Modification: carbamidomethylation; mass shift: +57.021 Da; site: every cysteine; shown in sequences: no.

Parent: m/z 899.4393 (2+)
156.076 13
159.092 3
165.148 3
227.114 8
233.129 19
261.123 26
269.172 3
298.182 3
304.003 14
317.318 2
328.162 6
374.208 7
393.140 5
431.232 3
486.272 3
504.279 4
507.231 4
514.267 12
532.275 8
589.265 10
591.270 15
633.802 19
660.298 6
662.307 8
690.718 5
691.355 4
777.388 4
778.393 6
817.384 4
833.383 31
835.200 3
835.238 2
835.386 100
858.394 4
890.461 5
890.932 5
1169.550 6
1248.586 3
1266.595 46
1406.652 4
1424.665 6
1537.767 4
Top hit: PYLGTPPVDDFYQGTK - 90%
Calculated mass: 1796.8621 Da; Precursor mass error: +1.1 ppm; Cleavages seen: 6 of 15; Source protein: Dihydropyrimidinase-related protein 1 (crmp1, A0A8M2B701); Residues: 181-196; Taxon: Danio rerio
What each peak is:
- y7, 858.394
- y10 +PVD, 1169.550
- y11 +P, 1266.595
- y11++, 633.802
- y13 +GT, 1424.665
- y14 +L, 1537.767
- b2 +PY, 261.123
- b3 +L, 374.208
- b4 +G, 431.232
- b5 +T, 532.275
- y11-H2O, 1248.586
- y13-H2O, 1406.652
- b5-H2O, 514.267
- a2, 233.129
- a5, 504.279
- precursor-NH3++, 890.932

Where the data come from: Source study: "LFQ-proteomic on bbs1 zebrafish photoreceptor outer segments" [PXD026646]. Sample: Danio rerio. Study of the role of Bbs1/BBSome in zebrafish photoreceptor outer segment protein composition. Outer segments were mechanically isolated and sucrose-gradient enriched from adult (5 month) zygotic bbs1 mutants and wild-type sibling controls (4 pooled samples each) and analysed by label-free quantitative proteomics. Proteolysis was carried out with trypsin. Mass spectrometer: Q Exactive HF. Fragmentation method: HCD.